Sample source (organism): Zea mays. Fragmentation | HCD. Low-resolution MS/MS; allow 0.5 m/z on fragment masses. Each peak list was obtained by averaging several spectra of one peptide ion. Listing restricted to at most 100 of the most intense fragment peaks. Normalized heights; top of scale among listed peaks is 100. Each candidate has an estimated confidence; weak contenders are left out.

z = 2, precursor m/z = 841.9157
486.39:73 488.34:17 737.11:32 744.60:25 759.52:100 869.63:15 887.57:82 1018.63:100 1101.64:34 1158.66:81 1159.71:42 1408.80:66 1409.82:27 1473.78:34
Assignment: IPSYGM[+15.9949]MQASDVVIR
Assignment confidence: 85%
Modifications: oxidation on M6
Elemental formula: C72H119N19O23S2
Calculated mass: 1681.8168 Da
Cleavages seen: 5 of 14
Ion assignments: 486.39 y4+, 759.52 y7+, 887.57 y8+, 1018.63 y9+, 737.11 y13++, 869.63 y8-H2O+